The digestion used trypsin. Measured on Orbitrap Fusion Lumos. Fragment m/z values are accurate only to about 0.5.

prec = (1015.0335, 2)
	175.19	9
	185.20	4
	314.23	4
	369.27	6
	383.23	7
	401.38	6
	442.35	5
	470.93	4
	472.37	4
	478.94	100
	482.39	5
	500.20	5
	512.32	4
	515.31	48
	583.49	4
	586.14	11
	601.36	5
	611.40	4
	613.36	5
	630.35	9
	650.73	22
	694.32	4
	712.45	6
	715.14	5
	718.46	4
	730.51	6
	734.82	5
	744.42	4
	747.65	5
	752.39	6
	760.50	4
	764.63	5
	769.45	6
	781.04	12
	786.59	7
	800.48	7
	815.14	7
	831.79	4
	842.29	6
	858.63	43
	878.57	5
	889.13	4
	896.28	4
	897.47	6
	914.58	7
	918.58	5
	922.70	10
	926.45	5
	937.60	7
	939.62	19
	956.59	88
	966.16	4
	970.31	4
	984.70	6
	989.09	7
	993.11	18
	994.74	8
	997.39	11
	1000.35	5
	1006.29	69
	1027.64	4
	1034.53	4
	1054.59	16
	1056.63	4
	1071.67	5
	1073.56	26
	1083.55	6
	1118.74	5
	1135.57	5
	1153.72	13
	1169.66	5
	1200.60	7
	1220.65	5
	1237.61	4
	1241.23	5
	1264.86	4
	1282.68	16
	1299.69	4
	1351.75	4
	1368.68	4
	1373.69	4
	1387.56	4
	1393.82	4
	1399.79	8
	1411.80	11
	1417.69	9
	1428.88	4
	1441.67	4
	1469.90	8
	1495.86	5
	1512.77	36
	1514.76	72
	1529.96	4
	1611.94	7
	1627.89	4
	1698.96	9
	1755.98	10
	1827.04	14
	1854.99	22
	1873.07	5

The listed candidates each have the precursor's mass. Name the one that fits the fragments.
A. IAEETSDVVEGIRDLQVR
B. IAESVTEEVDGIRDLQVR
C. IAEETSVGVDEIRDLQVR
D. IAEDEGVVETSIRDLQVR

(B)

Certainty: 99%
Fragment annotation:
175.19	y1
515.31	y4
630.35	y5
786.59	y6
956.59	y8
1071.67	y9
586.14	y10(2+)
1299.69	y11
650.73	y11(2+)
1428.88	y12
1529.96	y13
858.63	y15(2+)
185.20	b2
314.23	b3
401.38	b4
500.20	b5
601.36	b6
730.51	b7
1073.56	b10
1399.79	b13
1514.76	b14
1627.89	b15
1755.98	b16
1854.99	b17
613.36	y5-NH3
769.45	y6-NH3
939.62	y8-NH3
1054.59	y9-NH3
1153.72	y10-NH3
1282.68	y11-NH3
1411.80	y12-NH3
1512.77	y13-NH3
1611.94	y14-NH3
1698.96	y15-NH3
383.23	b4-H2O
482.39	b5-H2O
712.45	b7-H2O
472.37	a5
1827.04	y16-H2O or a17
1006.29	p-H2O(2+)